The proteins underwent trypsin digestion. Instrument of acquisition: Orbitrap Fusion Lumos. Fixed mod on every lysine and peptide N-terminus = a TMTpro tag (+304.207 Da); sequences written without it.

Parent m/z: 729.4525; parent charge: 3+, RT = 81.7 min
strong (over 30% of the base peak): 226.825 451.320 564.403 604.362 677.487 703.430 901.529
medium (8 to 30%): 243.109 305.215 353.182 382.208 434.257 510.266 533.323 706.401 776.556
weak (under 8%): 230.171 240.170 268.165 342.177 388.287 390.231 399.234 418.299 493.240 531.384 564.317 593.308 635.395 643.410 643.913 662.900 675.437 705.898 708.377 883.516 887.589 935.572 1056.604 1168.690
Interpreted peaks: 243.109 internal NQ; 268.165 internal AVP; 305.215 whole tag; 342.177 internal NQV; 353.182 internal PTPG; 382.208 internal PGIN; 434.257 b1; 451.320 y1; 510.266 internal PGINQ; 533.323 b2; 564.403 y2; 604.362 b3; 643.410 y9++; 643.913 y9++ M+1; 675.437 a4; 677.487 y3; 703.430 b4; 776.556 y4; 883.516 b6-H2O; 887.589 y5-NH3; 901.529 b6; 1168.690 b9
Top candidate: EVAVPTPGINQVLIK
Chance of being right: 0.99
PTMs: only the fixed ones
Calculated mass: 2185.3331 Da
Precursor error: +1.2 ppm
Share of listed intensity explained: 79%
Precursor neutral mass: 2185.336 Da
Order not shown by the fragments: P5-T6, P7-I9, N10-Q11